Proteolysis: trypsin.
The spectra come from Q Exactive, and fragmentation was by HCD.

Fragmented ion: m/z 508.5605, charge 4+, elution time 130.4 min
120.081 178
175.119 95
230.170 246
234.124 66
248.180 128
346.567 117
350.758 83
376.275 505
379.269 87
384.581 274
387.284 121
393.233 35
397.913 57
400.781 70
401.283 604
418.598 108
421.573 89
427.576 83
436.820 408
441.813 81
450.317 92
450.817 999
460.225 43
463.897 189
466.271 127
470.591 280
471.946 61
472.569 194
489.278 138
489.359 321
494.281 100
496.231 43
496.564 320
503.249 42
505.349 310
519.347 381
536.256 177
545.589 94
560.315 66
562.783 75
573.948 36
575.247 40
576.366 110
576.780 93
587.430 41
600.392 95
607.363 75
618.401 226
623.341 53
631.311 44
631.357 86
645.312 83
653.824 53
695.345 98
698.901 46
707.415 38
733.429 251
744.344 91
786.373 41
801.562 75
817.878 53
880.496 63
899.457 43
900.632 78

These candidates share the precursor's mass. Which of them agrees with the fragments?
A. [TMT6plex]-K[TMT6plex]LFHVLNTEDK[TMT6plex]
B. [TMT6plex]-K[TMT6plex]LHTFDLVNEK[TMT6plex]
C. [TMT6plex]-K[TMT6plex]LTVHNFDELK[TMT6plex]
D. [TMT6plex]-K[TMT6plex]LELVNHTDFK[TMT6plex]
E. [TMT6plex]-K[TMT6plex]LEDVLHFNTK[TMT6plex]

C, which is [TMT6plex]-K[TMT6plex]LTVHNFDELK[TMT6plex].

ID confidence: high
Fragment matches: y1 (376.28), y2 (489.36), y3 (618.40), y4 (733.43), y5 (880.50), b1 (587.43), b2^2 (350.76), b3 (801.56), b3^2 (401.28), b4 (900.63), b4^2 (450.82), b5^2 (519.35), b5^3 (346.57), b6^2 (576.37), b6^3 (384.58), b8^2 (707.42), b8^3 (471.95), y3-18 (600.39), b4-18^2 (441.81), b8-17^2 (698.90), immonium F (120.08), intact tag (230.17)